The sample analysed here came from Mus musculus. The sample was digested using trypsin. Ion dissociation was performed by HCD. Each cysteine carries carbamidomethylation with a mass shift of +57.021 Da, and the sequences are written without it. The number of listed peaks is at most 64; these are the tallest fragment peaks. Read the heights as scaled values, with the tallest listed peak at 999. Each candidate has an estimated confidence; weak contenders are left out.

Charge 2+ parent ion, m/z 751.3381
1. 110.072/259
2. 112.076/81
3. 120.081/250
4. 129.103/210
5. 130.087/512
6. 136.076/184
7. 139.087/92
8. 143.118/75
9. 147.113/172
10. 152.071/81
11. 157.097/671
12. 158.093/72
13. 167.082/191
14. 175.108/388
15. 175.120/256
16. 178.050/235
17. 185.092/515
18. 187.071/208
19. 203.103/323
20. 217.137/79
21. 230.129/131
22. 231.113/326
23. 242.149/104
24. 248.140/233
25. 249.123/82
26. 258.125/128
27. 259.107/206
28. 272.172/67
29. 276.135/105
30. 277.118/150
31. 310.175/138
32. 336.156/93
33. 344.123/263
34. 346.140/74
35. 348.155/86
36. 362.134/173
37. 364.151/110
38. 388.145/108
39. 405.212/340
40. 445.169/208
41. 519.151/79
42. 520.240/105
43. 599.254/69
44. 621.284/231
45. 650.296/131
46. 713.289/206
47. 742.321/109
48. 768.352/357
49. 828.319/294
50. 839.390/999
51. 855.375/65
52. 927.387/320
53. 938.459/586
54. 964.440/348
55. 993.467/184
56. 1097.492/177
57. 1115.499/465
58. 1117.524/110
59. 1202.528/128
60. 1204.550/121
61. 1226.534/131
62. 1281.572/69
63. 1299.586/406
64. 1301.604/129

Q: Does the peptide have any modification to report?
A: None.

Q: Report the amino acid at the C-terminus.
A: Lysine, symbol K.

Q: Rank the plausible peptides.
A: {"QFEGLVDNCEYK": 0.99}

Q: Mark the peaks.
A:
  120.081 Imm-F
  129.103 y1-H2O
  130.087 y1-NH3
  136.076 Imm-Y
  147.113 y1
  248.140 a2
  258.125 b2-H2O
  259.107 b2-NH3
  276.135 b2
  310.175 y2
  445.169 b4-NH3
  519.151 internal DNCE
  599.254 y4
  713.289 y5
  828.319 y6
  927.387 y7
  1097.492 y9
  1226.534 y10

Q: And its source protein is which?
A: Disks large-associated protein 5 (Dlgap5, Q8K4R9), residues 468 to 479.